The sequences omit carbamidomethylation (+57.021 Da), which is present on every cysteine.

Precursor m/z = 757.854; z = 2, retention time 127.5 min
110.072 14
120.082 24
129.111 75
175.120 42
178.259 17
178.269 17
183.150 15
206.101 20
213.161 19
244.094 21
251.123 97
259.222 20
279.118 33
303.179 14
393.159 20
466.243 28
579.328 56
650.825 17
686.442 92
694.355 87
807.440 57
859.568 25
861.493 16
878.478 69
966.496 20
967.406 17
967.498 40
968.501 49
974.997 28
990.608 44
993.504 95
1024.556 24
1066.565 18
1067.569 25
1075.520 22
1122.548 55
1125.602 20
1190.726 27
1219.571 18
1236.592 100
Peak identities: 175.120 y1, 303.179 y2, 466.243 y3, 579.328 y4, 694.355 y5, 807.440 y6, 878.478 y7, 993.504 y8, 1122.548 y9, 1236.592 y10, 279.118 b2, 393.159 b3, 1219.571 y10-NH3, 251.123 a2, 244.094 internal NE, 120.082 immonium F
Peptide: MFNEDAIDLYQR
Probability: 99%
PTMs: none | Calculated monoisotopic mass: 1513.6871 Da | Cleavages seen: 10 of 11 | Neutral mass: 1513.693 Da | Stretches of unproven order: M1-F2

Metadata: This sample is of Rhizobium etli CFN 42 origin. Recorded for this sample: strain: CFN42; material: bacteroids from root nodules; setting: symbiosis with Phaseolus vulgaris; time: 18 days post-inoculation. Protein cleavage by trypsin. Instrument: LTQ (fragmentation by HCD).